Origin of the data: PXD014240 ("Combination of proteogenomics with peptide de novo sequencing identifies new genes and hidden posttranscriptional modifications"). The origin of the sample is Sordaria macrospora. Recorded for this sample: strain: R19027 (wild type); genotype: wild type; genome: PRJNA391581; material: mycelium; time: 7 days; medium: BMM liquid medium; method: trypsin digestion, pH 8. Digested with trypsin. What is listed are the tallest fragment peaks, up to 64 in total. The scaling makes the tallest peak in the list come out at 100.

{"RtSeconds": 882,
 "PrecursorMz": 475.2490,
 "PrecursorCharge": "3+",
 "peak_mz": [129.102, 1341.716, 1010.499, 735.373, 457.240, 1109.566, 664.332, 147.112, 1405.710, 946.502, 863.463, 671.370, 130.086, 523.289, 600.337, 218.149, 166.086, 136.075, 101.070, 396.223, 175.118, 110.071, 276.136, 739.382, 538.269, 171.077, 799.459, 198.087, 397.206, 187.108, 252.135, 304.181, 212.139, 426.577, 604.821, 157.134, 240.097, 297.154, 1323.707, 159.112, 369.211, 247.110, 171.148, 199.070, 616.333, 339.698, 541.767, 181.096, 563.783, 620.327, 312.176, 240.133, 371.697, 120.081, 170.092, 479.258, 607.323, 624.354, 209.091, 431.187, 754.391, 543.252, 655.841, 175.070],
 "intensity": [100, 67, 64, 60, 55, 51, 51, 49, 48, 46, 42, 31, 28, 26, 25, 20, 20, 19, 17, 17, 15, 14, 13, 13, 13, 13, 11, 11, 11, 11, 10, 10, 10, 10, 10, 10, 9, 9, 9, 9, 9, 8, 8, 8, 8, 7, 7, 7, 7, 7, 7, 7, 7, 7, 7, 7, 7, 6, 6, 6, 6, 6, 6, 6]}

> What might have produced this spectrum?
QSVVM[+15.9949]KAGEM[+15.9949]ALK (0.98)

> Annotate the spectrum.
a1 101.070, y1-H2O 129.102, y1-NH3 130.086, y1 147.112, b2-H2O 198.087, b2-NH3 199.070, b3-H2O 297.154, b7-H2O++ 371.697, b4-H2O 396.223, b4-NH3 397.206, y6-CH4SO 600.337, y11++ 604.821, y6 664.332, y7-CH4SO 671.370, y7 735.373, y8 863.463, y9-CH4SO 946.502, y9 1010.499, y10 1109.566

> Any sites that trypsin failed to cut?
1 left uncut: after K6.

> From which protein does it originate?
DUF7721 domain-containing protein (SMACR_00186, A0A8S9A4J2), residues 200 to 212.